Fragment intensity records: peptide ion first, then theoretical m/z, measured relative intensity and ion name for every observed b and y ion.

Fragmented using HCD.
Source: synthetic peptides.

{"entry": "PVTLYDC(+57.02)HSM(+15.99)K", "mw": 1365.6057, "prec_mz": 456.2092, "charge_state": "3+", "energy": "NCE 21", "Mz": [585.750, 197.128, 635.284, 339.639, 478.684, 689.350, 956.360, 535.226, 147.113, 381.180, 298.176, 793.297, 518.239, 397.152, 610.757], "I": [1000, 247, 231, 228, 135, 91, 81, 78, 62, 50, 42, 39, 31, 31, 31], "ann": ["y9²⁺", "b2", "y10²⁺", "y5²⁺", "y7²⁺", "b6", "y7", "y8²⁺", "y1", "y3", "b3", "y6", "y4", "y6²⁺", "b10²⁺"]}

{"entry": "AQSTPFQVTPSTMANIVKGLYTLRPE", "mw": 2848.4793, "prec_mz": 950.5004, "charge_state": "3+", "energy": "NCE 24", "Mz": [1231.659, 996.035, 945.511, 951.493, 1045.569, 1325.699, 200.103, 1109.599, 948.515, 859.431, 388.183, 1282.183, 287.135, 1890.015, 960.479, 1183.133, 1175.678, 1225.143, 778.409, 615.346, 632.304], "I": [1000, 476, 389, 364, 252, 227, 190, 190, 83, 80, 74, 66, 49, 42, 40, 38, 35, 34, 29, 28, 27], "ann": ["y22²⁺", "y18²⁺", "y17²⁺", "b18²⁺", "y19²⁺", "y24²⁺", "b2", "y20²⁺", "y8", "b8", "b4", "y23²⁺", "b3", "y17", "b9", "y21²⁺", "y10", "b23²⁺", "y6", "y5", "b6"]}

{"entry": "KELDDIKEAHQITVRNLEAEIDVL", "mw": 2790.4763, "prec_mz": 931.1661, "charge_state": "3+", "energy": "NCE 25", "Mz": [1281.164, 1167.108, 231.170, 1223.651, 1102.587, 654.333, 710.875, 1067.069, 590.304, 486.256, 1002.547, 1153.621, 601.283, 132.102, 1267.677, 459.281, 810.933, 346.197], "I": [1000, 617, 389, 336, 294, 266, 215, 173, 165, 144, 128, 98, 98, 96, 79, 74, 65, 55], "ann": ["b22²⁺", "b20²⁺", "y2", "b21²⁺", "b19²⁺", "b11²⁺", "b12²⁺", "b18²⁺", "b10²⁺", "b4", "b17²⁺", "y20²⁺", "b5", "y1", "y22²⁺", "y4", "b14²⁺", "y3"]}

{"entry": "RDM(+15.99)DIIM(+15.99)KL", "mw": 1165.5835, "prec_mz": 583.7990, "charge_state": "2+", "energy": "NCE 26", "Mz": [907.401, 760.366, 260.197, 407.232, 647.282, 534.198, 520.316, 518.252, 380.687, 633.400, 454.204, 1035.496, 272.135, 324.145, 132.102], "I": [1000, 836, 481, 290, 280, 208, 121, 118, 94, 84, 71, 45, 40, 39, 29], "ann": ["b7", "b6", "y2", "y3", "b5", "b4", "y4", "b8²⁺", "b6²⁺", "y5", "b7²⁺", "b8", "b2", "b5²⁺", "y1"]}

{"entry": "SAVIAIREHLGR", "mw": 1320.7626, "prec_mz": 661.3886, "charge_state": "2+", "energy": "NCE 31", "Mz": [258.145, 175.119, 482.283, 1147.658, 840.494, 611.326, 159.076, 442.266, 232.140, 977.553, 711.451, 489.280, 582.354, 371.229, 574.333, 1090.637, 532.820, 545.822, 345.224, 555.350, 476.278, 951.548, 767.427], "I": [1000, 815, 683, 549, 477, 477, 313, 279, 274, 253, 222, 217, 198, 189, 179, 168, 153, 151, 124, 117, 102, 101, 84], "ann": ["b3", "y1", "y4", "b11", "b8", "y5", "b2", "b5", "y2", "b9", "b7", "b9²⁺", "y10²⁺", "b4", "b11²⁺", "b10", "y9²⁺", "b10²⁺", "y3", "b6", "y8²⁺", "y8", "y6"]}

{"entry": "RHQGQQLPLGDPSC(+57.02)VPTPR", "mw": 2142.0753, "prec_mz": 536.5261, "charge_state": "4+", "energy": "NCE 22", "Mz": [470.272, 615.821, 787.878, 235.640, 457.232, 424.728, 569.341, 707.863, 729.371, 472.244, 443.234, 368.186, 648.324, 848.449, 837.412, 529.796, 365.189, 558.307, 473.254, 285.174, 664.347, 272.172, 735.365, 410.883, 816.403, 607.306, 1230.634, 913.456, 373.219, 294.167, 525.588, 304.157, 315.839], "I": [1000, 530, 250, 195, 156, 143, 120, 110, 99, 73, 66, 63, 61, 54, 53, 51, 27, 26, 26, 26, 23, 22, 21, 18, 17, 16, 15, 14, 13, 12, 11, 6, 5], "ann": ["y4", "b11²⁺", "b14²⁺", "y4²⁺", "y8²⁺", "b7²⁺", "y5", "b13²⁺", "y6", "b13³⁺", "b12³⁺", "b6²⁺", "y12²⁺", "b7", "b15²⁺", "b9²⁺", "y6²⁺", "b10²⁺", "b8²⁺", "y5²⁺", "b12²⁺", "y2", "b6", "b11³⁺", "y7", "b5", "b11", "y8", "y3", "b2", "b14³⁺", "b5²⁺", "b8³⁺"]}

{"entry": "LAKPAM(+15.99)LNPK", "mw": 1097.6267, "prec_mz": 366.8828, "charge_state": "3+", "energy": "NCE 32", "Mz": [393.713, 786.418, 244.166, 689.365, 358.208, 471.293, 618.328, 457.760, 147.113, 185.128, 628.349, 493.279, 481.313, 345.186, 314.678, 309.668, 410.276, 313.223], "I": [1000, 911, 558, 278, 228, 185, 168, 138, 99, 68, 31, 19, 15, 10, 9, 5, 5, 4], "ann": ["y7²⁺", "y7", "y2", "y6", "y3", "y4", "y5", "y8²⁺", "y1", "b2", "b6", "y9²⁺", "b5", "y6²⁺", "b6²⁺", "y5²⁺", "b4", "b3"]}

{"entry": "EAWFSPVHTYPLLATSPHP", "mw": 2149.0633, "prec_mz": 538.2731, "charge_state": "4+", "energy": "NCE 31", "Mz": [253.130, 609.299, 350.182, 116.071, 387.166, 658.309, 201.087, 1218.558, 722.383, 437.214, 609.783, 1055.495, 771.393], "I": [1000, 551, 503, 329, 310, 242, 225, 199, 198, 180, 167, 65, 46], "ann": ["y2", "y6", "y3", "y1", "b3", "b11²⁺", "b2", "b10", "y7", "y4", "b10²⁺", "b9", "b13²⁺"]}

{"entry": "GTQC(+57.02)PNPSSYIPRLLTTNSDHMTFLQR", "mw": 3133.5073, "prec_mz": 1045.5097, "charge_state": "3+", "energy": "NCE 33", "Mz": [932.477, 1239.134, 1344.682, 965.502, 175.119, 447.166, 287.135, 664.378, 795.418, 1416.676, 1103.576, 563.330, 1563.758, 1296.155], "I": [1000, 652, 444, 344, 328, 252, 252, 189, 139, 135, 129, 110, 103, 101], "ann": ["y7", "y21²⁺", "y23²⁺", "y16²⁺", "y1", "b4", "b3", "y5", "y6", "b25²⁺", "y18²⁺", "y4", "y13", "y22²⁺"]}

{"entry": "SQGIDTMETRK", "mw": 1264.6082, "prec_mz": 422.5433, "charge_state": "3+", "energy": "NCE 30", "Mz": [880.419, 533.304, 525.766, 664.345, 440.713, 216.098, 404.262, 765.392, 383.200, 147.113, 332.676, 497.255, 273.119, 303.214, 501.230, 386.203, 589.795], "I": [1000, 979, 765, 618, 604, 495, 494, 492, 430, 317, 142, 127, 77, 74, 21, 18, 17], "ann": ["y7", "y4", "y9²⁺", "y5", "y7²⁺", "b2", "y3", "y6", "y6²⁺", "y1", "y5²⁺", "y8²⁺", "b3", "y2", "b5", "b4", "y10²⁺"]}

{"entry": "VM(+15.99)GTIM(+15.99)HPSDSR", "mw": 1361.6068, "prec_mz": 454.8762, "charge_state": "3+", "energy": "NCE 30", "Mz": [561.263, 262.151, 558.759, 632.276, 698.322, 281.135, 423.182, 845.357, 247.111, 464.210, 349.664, 479.724, 530.248, 377.178, 518.264, 175.119, 958.441, 304.133, 405.180], "I": [1000, 945, 532, 350, 311, 277, 130, 124, 122, 117, 101, 95, 84, 56, 55, 49, 16, 13, 11], "ann": ["y5", "y2", "y10²⁺", "y11²⁺", "y6", "y5²⁺", "y7²⁺", "y7", "b2", "y4", "y6²⁺", "y8²⁺", "y9²⁺", "y3", "b5", "y1", "y8", "b3", "b4"]}